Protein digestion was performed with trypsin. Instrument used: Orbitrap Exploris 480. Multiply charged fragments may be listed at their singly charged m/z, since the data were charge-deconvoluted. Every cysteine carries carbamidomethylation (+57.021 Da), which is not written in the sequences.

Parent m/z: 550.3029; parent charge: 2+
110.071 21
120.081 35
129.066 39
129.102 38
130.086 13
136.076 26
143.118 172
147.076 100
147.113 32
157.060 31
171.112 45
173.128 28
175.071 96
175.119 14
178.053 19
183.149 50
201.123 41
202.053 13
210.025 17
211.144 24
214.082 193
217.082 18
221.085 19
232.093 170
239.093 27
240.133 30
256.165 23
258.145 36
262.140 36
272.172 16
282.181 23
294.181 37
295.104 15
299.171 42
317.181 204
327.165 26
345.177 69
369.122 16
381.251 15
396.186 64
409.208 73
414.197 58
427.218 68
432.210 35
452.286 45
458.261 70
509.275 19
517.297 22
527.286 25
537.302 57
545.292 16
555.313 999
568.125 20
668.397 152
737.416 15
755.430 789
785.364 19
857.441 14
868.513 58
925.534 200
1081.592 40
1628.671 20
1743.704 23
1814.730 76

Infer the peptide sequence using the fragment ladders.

The neutral mass is 1098.591 Da for the 2+ precursor at m/z 550.3029.

With water plus a proton (19.018) as the starting point, the y ladder from the C-terminus reads:
y1 147.113: +128.095 = K
y2 262.140: +115.027 = D
y4 458.261: +196.121 = a gap, perhaps P + V
y5 555.313: +97.052 = P
y6 668.397: +113.084 = L/I
y7 755.430: +87.033 = S
y8 868.513: +113.083 = L/I
y9 925.534: +57.021 = G
Gap from the last y ion to MH+: 174.06 = tentatively S + S

b series | from N-terminus | start H+ (1.007):
b2 175.071: +174.064 = tentatively S + S
b3 232.093: +57.022 = G
b4 345.177: +113.084 = L/I
b5 432.210: +87.033 = S
b6 545.292: +113.082 = L/I

That gives [174.064]GLSLP[196.121]DK; these steps do not settle the rest. L stands for leucine or isoleucine, which have the same mass.

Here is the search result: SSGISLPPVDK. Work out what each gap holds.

SS accounts for the 174.064 gap (calc. 174.064).
PV accounts for the 196.121 gap (calc. 196.121).
The peptide's calculated mass is 1098.592 Da.

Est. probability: 99%
Interpreted peaks: 129.102 = y1-H2O, 130.086 = y1-NH3, 143.118 = int GI-CO, 147.076 = a2, 147.113 = y1, 157.060 = b2-H2O, 171.112 = int GI, 173.128 = int IS-CO, 175.071 = b2, 183.149 = int LP-CO, 201.123 = int IS, 211.144 = int LP, 214.082 = b3-H2O, 232.093 = b3, 240.133 = int SGI-H2O, 258.145 = int SGI, 262.140 = y2, 294.181 = int PPV, 317.181 = a4, 327.165 = b4-H2O, 345.177 = b4, 409.208 = int PPVD, 414.197 = b5-H2O, 432.210 = b5, 458.261 = y4, 517.297 = a6, 527.286 = b6-H2O, 537.302 = y5-H2O, 545.292 = b6, 555.313 = y5, 668.397 = y6, 737.416 = y7-H2O, 755.430 = y7, 868.513 = y8, 925.534 = y9